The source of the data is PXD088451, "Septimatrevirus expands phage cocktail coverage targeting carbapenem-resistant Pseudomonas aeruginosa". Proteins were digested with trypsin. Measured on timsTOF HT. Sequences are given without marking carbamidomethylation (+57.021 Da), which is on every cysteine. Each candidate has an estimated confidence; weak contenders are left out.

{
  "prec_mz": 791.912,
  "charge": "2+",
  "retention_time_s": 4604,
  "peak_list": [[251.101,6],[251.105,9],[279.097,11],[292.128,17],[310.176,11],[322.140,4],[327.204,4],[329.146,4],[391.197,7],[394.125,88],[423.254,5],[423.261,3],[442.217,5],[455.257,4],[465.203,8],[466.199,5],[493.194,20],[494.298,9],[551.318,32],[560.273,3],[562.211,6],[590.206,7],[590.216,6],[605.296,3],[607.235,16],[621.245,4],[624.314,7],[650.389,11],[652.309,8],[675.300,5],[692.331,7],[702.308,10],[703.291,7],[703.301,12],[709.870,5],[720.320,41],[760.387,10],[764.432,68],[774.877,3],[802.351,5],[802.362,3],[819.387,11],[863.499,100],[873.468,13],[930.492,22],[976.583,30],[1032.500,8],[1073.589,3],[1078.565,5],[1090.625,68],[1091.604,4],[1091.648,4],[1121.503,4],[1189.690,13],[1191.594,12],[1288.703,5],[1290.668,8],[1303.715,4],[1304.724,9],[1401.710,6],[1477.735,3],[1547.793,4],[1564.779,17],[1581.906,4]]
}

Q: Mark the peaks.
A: a2 at 251.101 | b2 at 279.097 | y2 at 310.176 | internal VNL at 327.204 | internal DVN at 329.146 | b3 at 394.125 | y3 at 423.261 | b4 at 493.194 | y4 at 494.298 | y5 at 551.318 | b5-NH3 at 590.206 | b5 at 607.235 | y6 at 650.389 | b6-H2O at 702.308 | b6-NH3 at 703.291 | b6 at 720.320 | y7 at 764.432 | b7-NH3 at 802.362 | b7 at 819.387 | y8 at 863.499 | y9 at 976.583 | b9 at 1032.500 | y10-NH3 at 1073.589 | y10 at 1090.625 | y11 at 1189.690 | y12 at 1304.724

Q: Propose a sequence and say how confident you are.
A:
* DYDVNLVNVGAIYK, probability 0.99

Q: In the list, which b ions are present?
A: b2, b3, b4, b5, b6, b7 and b9.

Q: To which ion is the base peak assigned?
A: The peak at m/z 863.499 is the ion y8, which here means the last 8 residues (VNVGAIYK), charge 1+.

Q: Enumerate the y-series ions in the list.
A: y2, y3, y4, y5, y6, y7, y8, y9, y10, y11 and y12.